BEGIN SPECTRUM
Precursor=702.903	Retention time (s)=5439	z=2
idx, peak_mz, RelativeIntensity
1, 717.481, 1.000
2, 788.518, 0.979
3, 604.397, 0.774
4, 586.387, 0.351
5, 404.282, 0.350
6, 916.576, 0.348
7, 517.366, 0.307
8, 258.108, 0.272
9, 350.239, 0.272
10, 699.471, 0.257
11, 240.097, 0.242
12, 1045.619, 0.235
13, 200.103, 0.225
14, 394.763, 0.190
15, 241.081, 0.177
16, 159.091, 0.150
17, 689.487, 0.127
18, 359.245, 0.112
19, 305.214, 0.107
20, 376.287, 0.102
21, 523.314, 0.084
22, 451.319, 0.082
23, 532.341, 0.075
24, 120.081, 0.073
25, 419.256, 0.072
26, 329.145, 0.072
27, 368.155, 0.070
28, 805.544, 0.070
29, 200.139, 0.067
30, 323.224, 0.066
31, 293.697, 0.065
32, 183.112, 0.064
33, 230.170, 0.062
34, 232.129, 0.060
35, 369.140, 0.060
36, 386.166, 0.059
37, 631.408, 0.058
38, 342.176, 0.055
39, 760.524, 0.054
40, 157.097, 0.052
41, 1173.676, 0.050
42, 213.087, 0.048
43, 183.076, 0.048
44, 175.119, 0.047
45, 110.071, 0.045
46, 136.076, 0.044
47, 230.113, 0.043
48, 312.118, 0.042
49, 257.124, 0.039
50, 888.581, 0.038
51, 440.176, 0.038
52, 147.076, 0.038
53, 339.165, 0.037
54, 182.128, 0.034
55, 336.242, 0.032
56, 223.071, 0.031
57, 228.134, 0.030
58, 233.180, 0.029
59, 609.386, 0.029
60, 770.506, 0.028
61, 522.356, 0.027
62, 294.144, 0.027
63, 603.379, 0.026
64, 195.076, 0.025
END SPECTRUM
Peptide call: [TMTpro]-VLSLAQEQVGG
Assignment confidence: firm
Calculated mass: 1403.7945 Da
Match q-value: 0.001
Observed mass: 1403.791 Da
Termini: one end was not made by the enzyme
Residues the ladder does not order: V9-G11
Interpreted peaks: {"157.097": "internal VG", "200.103": "internal AQ", "200.139": "internal QV-CO", "228.134": "internal QV", "230.113": "internal QE-CO", "232.129": "y3", "240.097": "internal QE-H2O", "258.108": "internal QE", "305.214": "cleaved tag", "329.145": "internal AQE", "342.176": "y4-H2O", "368.155": "internal QEQ-H2O", "376.287": "a1", "386.166": "internal QEQ", "404.282": "b1", "517.366": "b2", "586.387": "b3-H2O", "604.397": "b3", "689.487": "a4", "699.471": "b4-H2O", "717.481": "b4", "760.524": "a5", "770.506": "b5-H2O", "788.518": "b5", "888.581": "a6", "916.576": "b6", "1045.619": "b7", "1173.676": "b8"}

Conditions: Species: Homo sapiens. Enzyme used for proteolysis: trypsin. Data were collected with HCD fragmentation on Orbitrap Exploris 480.